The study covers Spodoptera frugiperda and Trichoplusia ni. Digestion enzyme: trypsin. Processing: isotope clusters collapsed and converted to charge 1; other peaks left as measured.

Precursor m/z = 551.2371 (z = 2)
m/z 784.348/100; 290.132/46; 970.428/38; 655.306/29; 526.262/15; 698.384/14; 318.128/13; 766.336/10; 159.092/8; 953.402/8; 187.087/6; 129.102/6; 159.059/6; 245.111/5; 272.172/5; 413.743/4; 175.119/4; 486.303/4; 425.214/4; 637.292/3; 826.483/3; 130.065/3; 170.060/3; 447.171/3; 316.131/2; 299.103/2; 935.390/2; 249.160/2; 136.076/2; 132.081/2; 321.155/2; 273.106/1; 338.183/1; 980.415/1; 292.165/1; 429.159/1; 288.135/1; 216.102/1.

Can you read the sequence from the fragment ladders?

The precursor, m/z 551.2371 with charge state 2+, has neutral mass 1100.460 Da.

y ions, from the C-terminus, starting at water plus a proton (19.018):
y1 175.119: +156.101 = R
y2 338.183: +163.064 = Y
y3 425.214: +87.031 = S
y4 526.262: +101.048 = T
y5 655.306: +129.044 = E
y6 784.348: +129.042 = E
y7 970.428: +186.080 = W
From the final y ion to the whole peptide (MH+): 131.04 = M

From the N-terminus, the b series, with one proton (1.007) as its origin:
b2 318.128: +317.121 = a mass that would fit M + W
b3 447.171: +129.043 = E

The spectrum matches MWEETSYR, whose calculated mass is 1100.460 Da.

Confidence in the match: 99%
Fragment matches: 136.076 is Y immonium | 159.092 is W immonium | 175.119 is y1 | 288.135 is internal WE-CO | 290.132 is a2 | 316.131 is internal WE | 318.128 is b2 | 321.155 is y2-NH3 | 338.183 is y2 | 425.214 is y3 | 429.159 is b3-H2O | 447.171 is b3 | 526.262 is y4 | 637.292 is y5-H2O | 655.306 is y5 | 766.336 is y6-H2O | 784.348 is y6 | 953.402 is y7-NH3 | 970.428 is y7